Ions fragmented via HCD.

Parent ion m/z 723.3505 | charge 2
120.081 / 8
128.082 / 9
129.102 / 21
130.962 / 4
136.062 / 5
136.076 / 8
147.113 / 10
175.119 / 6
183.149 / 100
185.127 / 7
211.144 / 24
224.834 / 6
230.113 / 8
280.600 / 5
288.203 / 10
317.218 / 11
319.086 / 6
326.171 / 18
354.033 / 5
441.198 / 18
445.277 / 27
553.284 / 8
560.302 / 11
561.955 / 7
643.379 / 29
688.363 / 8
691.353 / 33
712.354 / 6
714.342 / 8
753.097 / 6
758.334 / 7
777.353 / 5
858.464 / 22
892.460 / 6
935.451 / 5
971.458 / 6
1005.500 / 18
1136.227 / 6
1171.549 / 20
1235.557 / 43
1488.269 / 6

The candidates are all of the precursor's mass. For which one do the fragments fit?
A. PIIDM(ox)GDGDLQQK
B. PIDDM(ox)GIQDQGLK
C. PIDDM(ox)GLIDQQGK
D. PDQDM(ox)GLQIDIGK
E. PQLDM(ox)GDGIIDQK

Selected: B, PIDDM(ox)GIQDQGLK. Series b and y, matched ions: 6 for A, 12 for B, 9 for C, 3 for D and 2 for E.

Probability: 99%
Peak assignments: 129.102 = y1-H2O, 147.113 = y1, 183.149 = a2, 211.144 = b2, 317.218 = y3, 326.171 = b3, 441.198 = b4, 445.277 = y4, 560.302 = y5, 688.363 = y6, 691.353 = parent-CH4SO++, 714.342 = parent-H2O++, 758.334 = b7, 858.464 = y8, 1005.500 = y9, 1235.557 = y11